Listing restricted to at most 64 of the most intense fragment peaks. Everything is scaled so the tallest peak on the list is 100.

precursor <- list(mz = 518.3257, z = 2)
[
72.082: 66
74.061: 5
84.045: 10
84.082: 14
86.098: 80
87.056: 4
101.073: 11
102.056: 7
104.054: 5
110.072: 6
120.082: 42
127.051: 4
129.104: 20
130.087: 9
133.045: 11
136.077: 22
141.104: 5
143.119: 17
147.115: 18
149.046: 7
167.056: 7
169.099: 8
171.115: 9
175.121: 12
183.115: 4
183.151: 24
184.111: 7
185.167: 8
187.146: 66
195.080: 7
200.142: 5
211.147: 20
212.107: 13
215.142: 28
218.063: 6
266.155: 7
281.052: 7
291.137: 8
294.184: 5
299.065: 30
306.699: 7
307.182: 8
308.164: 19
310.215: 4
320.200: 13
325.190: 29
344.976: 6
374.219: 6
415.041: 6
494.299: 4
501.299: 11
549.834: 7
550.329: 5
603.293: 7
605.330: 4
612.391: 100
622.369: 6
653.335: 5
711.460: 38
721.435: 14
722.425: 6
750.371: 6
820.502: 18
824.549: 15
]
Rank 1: NPIVPLNIR (95%)
Modified residues: none; Elemental formula: C47H82N14O12; Error: +12.7 ppm; Matched intensity: 46%; Bond coverage: 4 of 8; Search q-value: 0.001; From protein: DNA-dependent protein kinase catalytic subunit (PRKDC, P78527); Position in protein: 2135-2143; Species: Homo sapiens; Precursor neutral mass: 1034.637 Da; Cleavage: one end was not made by the enzyme
Explained peaks:
175.121  y1
612.391  y5
306.699  y5 2+
711.460  y6
824.549  y7
212.107  b2
325.190  b3
195.080  b2-NH3
307.182  b3-H2O
308.164  b3-NH3
87.056  a1
184.111  a2
183.151  PI-CO internal
211.147  PI internal
310.215  PIV internal
72.082  immonium V
86.098  immonium L/I

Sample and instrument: Sample from Homo sapiens. Sample details: strain: HK-2; material: cells. Protease used: trypsin. MS instrument: Q Exactive | fragmentation: HCD.